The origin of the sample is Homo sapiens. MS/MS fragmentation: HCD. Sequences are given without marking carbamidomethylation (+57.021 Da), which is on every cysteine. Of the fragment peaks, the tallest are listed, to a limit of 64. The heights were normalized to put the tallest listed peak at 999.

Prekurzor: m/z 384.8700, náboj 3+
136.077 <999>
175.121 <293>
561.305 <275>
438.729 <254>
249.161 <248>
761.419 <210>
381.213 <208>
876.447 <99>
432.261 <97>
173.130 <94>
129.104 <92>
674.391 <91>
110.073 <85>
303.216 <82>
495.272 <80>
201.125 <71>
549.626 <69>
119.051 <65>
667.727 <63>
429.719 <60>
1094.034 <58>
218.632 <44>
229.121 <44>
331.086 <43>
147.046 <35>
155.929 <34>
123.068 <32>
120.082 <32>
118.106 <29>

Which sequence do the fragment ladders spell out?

At charge 3+, a precursor m/z of 384.8700 gives a neutral mass of 1151.588 Da.

y ladder, starting at 19.018 for water plus a proton, read from the C-terminus:
y1 175.121: +156.103 = R
y2 303.216: +128.095 = K
y3 432.261: +129.045 = E
y4 561.305: +129.044 = E
y5 674.391: +113.086 = L/I
y6 761.419: +87.028 = S
y7 876.447: +115.028 = D
Mass difference, last y ion to MH+: 276.15 = a gap that fits L/I + Y (order open)

Together the steps give [276.15]DSLEEKR, with each open stretch written as its mass. I and L are not distinguished.

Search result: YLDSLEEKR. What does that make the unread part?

276.15 = YL (calculated 276.147)
Peptide mass: 1151.582 Da (calculated).

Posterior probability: 99%
Matched peaks: 175.121 is y_1; 303.216 is y_2; 432.261 is y_3; 561.305 is y_4; 674.391 is y_5; 761.419 is y_6; 381.213 is y_6^2; 876.447 is y_7; 438.729 is y_7^2; 495.272 is y_8^2; 429.719 is y_7-H2O^2; 249.161 is a_2; 173.130 is internal SL-CO; 201.125 is internal SL; 229.121 is internal LD; 136.077 is imm. Y